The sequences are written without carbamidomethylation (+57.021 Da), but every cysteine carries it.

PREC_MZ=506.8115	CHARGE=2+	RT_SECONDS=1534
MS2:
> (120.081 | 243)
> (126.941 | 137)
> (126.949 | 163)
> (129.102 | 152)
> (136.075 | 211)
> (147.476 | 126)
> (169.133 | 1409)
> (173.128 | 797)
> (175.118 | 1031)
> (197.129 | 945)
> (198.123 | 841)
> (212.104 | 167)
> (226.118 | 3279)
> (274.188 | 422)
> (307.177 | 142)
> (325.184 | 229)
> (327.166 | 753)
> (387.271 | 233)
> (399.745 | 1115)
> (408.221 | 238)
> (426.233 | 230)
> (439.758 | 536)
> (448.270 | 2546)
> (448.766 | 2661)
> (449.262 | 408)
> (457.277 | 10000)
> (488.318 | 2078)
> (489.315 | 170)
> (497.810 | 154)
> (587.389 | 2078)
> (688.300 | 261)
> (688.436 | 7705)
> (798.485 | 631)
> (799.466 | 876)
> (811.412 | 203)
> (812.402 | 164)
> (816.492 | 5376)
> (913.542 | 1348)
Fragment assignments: y8++ = 457.277; y6 = 688.436; y7 = 816.492; internal PQ = 226.118; y8-NH3++ = 448.766; y8-H2O++ = 448.270; y4 = 488.318; y5 = 587.389; a2 = 169.133; y8 = 913.542; y7-H2O++ = 399.745; y1 = 175.118; b2 = 197.129; y7-NH3 = 799.466; internal PQ-CO = 198.123; internal PQT = 327.166; y7-H2O = 798.485; y2 = 274.188; b4-H2O = 408.221; y3 = 387.271; b4 = 426.233; b3 = 325.184; prec-H2O++ = 497.810; b3-H2O = 307.177
ID: VPQTVTLVR
P(correct): 0.99
Also possible: none close
Theoretical neutral mass: 1011.6077 Da | Precursor mass error: +0.8 ppm | Matched intensity: 93% | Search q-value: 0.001

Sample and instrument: The sample was digested using trypsin. Fragmentation used: HCD.